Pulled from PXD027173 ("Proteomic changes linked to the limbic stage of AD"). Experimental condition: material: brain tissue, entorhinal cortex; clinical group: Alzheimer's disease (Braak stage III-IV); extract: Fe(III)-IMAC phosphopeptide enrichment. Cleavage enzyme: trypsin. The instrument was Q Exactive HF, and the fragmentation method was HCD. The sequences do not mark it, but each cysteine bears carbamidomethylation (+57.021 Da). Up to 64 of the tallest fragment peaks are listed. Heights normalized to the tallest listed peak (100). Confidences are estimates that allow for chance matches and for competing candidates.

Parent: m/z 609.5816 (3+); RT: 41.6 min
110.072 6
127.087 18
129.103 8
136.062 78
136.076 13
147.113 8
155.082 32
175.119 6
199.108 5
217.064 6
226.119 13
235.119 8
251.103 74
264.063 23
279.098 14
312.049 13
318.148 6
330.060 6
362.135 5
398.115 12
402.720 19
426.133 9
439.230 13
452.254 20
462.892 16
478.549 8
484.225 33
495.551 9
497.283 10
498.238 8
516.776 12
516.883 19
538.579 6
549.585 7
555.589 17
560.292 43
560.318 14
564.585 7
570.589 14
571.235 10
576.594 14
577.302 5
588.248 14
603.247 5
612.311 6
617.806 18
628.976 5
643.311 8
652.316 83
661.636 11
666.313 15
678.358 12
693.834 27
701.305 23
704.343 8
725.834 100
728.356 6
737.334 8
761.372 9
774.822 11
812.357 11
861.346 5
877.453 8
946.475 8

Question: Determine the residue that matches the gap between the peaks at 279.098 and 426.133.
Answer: The separation is 147.035, consistent with methionine (M) with oxidation at residue mass 147.035.

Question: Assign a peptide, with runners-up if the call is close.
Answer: DYM(ox)S(ph)DSEVSSTRPTR (prob. 99%)

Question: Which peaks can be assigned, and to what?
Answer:
  175.119 y1
  402.720 y7(2+)
  452.254 y8(2+)
  516.776 y9(2+)
  560.292 y10(2+)
  617.806 y11(2+)
  701.305 y12(2+)
  774.822 y13(2+)
  516.883 y13(3+)
  571.235 y14(3+)
  279.098 b2
  426.133 b3
  652.316 y12-H3PO4(2+)
  725.834 y13-H3PO4(2+)
  362.135 b3-CH4SO
  251.103 a2
  588.248 prec-CH4SO(3+)
  199.108 internal PT
  136.076 imm(Y)